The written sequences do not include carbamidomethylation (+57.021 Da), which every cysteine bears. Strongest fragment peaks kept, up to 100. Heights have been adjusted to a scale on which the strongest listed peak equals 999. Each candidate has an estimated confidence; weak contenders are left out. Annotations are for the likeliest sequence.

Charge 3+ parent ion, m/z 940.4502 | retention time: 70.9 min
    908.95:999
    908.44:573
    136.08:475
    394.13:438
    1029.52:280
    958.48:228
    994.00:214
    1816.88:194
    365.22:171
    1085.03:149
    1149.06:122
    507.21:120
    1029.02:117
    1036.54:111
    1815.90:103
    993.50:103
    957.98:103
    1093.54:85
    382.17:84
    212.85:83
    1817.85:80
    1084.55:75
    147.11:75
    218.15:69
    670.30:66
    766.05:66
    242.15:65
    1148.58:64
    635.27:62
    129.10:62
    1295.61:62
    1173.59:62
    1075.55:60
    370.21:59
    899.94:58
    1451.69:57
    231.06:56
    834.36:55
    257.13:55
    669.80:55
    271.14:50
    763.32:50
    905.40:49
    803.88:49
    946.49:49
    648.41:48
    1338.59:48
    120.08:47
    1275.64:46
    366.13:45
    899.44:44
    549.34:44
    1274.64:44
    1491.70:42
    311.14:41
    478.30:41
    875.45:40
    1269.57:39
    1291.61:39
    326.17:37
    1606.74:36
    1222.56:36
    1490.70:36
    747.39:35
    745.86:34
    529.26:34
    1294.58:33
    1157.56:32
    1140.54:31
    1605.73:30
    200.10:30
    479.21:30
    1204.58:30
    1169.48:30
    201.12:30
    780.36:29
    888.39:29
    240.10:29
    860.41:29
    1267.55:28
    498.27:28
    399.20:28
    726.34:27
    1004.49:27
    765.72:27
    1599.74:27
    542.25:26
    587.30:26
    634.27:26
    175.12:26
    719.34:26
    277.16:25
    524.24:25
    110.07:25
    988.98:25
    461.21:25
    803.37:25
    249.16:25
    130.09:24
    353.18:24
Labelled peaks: y1+ +K at 147.11; y2+ +A at 218.15; y3+ +F at 365.22; y4+ +I at 478.30; y5+ +A at 549.34; y6+ +V at 648.41; y10+ at 1036.54; y11+ +H at 1173.59; y11++ at 587.30; y12+ +T at 1274.64; y14+ +SE at 1490.70; y14++ at 745.86; y15+ +D at 1605.73; y15++ at 803.37; y17+ +PL at 1815.90; y17++ at 908.44; y18++ +V at 957.98; y19++ +A at 993.50; y20++ +A at 1029.02; b2+ +DD at 231.06; b3+ +Y at 394.13; b4+ +L at 507.21; b5+ +Q at 635.27; b6+ +Q at 763.32; b7+ +A at 834.36; b8+ +A at 905.40; b9+ +V at 1004.49; y1-H2O+ at 129.10; y1-NH3+ at 130.09; y2-NH3+ at 201.12; y8-NH3+ at 875.45; y17-H2O++ at 899.44; y17-NH3++ at 899.94; y21-NH3++ at 1084.55; y22-NH3++ at 1148.58; b8-NH3+ at 888.39; a3+ at 366.13; a4+ at 479.21; int(QA) at 200.10; int(LQ) at 242.15; int(YL-CO) at 249.16; int(QQ) at 257.13; int(QAA) at 271.14; int(YL) at 277.16; int(PLD) at 326.17; int(LQQ) at 370.21; int(QQAA) at 399.20; Imm-H at 110.07; Imm-F at 120.08; Imm-Y at 136.08; y17++ M+1 at 908.95; y18++ M+1 at 958.48; y19++ M+1 at 994.00; y20++ M+1 at 1029.52; y12+ M+1 at 1275.64; y14+ M+1 at 1491.70; y15+ M+1 at 1606.74
Potential peptides:
* DDYLQQAAVPLDSETHGSEDVAIFAK: near certain
Calculated mass: 2818.3297 Da
Share of listed intensity explained: 74%
Protein match: Intestinal-type alkaline phosphatase isoform X1 (alpi.2, A0AC58IF05)
Species: Danio rerio

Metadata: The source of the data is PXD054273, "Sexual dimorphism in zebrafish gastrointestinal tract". The sample under study is from Danio rerio. Sample details: material: gastrointestinal tract. Enzyme: trypsin. Mass spectrometer: Q Exactive HF. Fragmentation method: HCD.